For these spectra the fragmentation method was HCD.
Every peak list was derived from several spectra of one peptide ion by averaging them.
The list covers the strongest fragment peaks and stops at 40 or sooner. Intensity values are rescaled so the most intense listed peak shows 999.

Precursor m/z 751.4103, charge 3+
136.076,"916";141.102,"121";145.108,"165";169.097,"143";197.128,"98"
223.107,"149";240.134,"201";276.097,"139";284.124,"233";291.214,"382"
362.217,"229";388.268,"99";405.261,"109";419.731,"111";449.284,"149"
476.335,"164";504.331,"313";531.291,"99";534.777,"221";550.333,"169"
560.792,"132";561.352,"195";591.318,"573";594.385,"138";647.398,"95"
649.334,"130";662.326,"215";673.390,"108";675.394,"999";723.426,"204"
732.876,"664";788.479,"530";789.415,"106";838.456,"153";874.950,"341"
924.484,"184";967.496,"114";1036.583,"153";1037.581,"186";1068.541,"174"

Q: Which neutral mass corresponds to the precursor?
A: A neutral mass of 2251.209 Da follows from (m/z − 1.00728) × 3.

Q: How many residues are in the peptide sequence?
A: It contains 17 residues.

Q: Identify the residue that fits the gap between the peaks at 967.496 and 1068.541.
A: The difference is 101.045, which corresponds to threonine (T), residue mass 101.048.

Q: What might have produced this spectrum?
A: [iTRAQ4plex]-LFVGNLPADITEDEFK[iTRAQ4plex]R (prob. 0.99)

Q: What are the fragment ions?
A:
b5	675.394
y11^2	732.876
y8^2	591.318
b6	788.479
y14^2	874.950
b3	504.331
internal-PAD	284.124
y4^2	362.217
y7^2	534.777
y4	723.426
b4	561.352
y15^2	924.484
y7	1068.541
whole tag	145.108
a3	476.335
y5	838.456
internal-PA	169.097
y3	594.385
internal-PA-CO	141.102
y6	967.496
y5^2	419.731
b2	405.261
y12^2	789.415
a5	647.398